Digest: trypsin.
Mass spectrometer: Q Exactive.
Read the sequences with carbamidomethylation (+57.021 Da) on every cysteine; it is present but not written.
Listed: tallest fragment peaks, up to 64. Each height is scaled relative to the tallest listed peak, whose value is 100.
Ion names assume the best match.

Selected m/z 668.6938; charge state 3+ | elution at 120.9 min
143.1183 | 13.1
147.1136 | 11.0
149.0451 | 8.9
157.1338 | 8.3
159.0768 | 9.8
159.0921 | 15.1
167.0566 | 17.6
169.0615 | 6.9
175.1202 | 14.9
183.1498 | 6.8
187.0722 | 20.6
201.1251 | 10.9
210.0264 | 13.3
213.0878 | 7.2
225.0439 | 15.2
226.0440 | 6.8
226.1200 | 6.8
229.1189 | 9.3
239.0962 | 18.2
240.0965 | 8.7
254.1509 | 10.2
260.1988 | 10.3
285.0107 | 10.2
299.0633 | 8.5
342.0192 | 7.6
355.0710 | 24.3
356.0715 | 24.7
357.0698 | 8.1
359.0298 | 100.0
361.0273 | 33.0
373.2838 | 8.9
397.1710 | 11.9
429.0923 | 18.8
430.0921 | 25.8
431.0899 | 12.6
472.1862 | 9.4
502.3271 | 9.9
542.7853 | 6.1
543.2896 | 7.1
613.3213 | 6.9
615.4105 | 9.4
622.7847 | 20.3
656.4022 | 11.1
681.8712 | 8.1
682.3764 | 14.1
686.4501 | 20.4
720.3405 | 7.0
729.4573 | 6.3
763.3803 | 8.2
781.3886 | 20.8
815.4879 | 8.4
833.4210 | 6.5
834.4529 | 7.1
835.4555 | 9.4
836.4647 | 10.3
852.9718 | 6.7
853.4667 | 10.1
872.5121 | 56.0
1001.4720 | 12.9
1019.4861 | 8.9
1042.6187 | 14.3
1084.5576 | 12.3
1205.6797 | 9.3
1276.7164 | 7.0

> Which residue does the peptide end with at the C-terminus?
Lysine [K].

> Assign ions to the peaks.
147.1136 [y1 +K] | 260.1988 [y2 +L] | 373.2838 [y3 +L] | 502.3271 [y4 +E] | 615.4105 [y5 +L] | 686.4501 [y6 +A] | 815.4879 [y7 +E] | 872.5121 [y8 +G] | 1042.6187 [y10 +GL] | 1205.6797 [y11 +Y] | 1276.7164 [y12 +A] | 852.9718 [y16 2+] | 187.0722 [b2 +EG] | 1019.4861 [b10] | 169.0615 [b2-H2O] | 397.1710 [b4-H2O] | 781.3886 [b8-H2O] | 1001.4720 [b10-H2O] | 159.0768 [a2] | 853.4667 [y16 2+ iso1]

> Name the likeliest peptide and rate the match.
EGIDANKAYGLGEALELLK (very high, 99%)

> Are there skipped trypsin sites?
missed=1; after K7.